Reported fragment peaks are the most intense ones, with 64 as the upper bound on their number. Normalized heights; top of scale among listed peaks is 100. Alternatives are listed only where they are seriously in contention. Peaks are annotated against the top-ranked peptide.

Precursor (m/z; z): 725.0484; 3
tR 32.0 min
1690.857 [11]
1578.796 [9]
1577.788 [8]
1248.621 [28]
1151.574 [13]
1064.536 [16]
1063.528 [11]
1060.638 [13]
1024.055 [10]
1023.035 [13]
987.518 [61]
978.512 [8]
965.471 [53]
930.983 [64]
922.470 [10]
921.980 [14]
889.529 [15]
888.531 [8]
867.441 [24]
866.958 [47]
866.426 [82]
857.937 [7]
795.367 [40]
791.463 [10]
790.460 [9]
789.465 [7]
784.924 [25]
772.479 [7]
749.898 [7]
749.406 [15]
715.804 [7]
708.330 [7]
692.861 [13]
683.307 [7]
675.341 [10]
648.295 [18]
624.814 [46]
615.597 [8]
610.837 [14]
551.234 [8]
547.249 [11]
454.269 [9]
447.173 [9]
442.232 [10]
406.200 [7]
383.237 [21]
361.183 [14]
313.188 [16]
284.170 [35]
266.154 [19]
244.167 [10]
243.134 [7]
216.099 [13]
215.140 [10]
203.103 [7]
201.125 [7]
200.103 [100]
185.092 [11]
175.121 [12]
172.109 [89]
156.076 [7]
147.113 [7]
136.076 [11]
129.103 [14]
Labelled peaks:
y_1+ +K	147.113
y_2+ +H	284.170
y_3+ +V	383.237
y_12++	692.861
y_13++ +I	749.406
y_14++ +A	784.924
y_16++ +EY	930.983
y_17++ +I	987.518
y_18++ +A	1023.035
b_2+ +(+57.02)-AA	200.103
b_3+ +I	313.188
b_4+ +E	442.232
y_1-H2O+	129.103
y_15-NH3++	857.937
y_16-H2O++	921.980
y_16-NH3++	922.470
y_17-H2O++	978.512
a_2+	172.109
internal VT	201.125
internal IT	215.140
internal TN	216.099
internal IE	243.134
internal IEY	406.200
imm Y	136.076
Sequence: (+57.02)-AAIEYAITNDRDSVTLVHK
Confidence in the match: 75%
Runners-up: nothing close

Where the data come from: Proteolysis was carried out with trypsin. Acquired on LTQ Orbitrap Elite with HCD.